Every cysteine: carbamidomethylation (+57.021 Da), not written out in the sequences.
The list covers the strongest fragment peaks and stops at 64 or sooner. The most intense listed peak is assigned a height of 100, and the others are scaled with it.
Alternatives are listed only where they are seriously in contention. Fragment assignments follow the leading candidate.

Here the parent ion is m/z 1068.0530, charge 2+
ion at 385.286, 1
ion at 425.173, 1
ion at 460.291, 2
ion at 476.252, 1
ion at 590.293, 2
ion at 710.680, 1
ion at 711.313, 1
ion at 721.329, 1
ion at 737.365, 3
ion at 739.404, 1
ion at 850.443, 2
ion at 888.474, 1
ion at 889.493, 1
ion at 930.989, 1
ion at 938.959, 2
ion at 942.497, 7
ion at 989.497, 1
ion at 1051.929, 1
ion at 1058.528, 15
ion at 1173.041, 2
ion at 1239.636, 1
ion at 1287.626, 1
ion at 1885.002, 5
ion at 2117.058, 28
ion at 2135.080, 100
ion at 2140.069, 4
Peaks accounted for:
590.293	b5
737.365	b6
850.443	b7
888.474	y8
2135.080	parent
Potential peptides:
  QFINSFLPYHPTDSVEIK [60%]

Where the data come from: Source organism: Flavobacterium johnsoniae. The sample: medium: CYE medium. Digestion: trypsin. What were the spectra measured on? timsTOF Pro.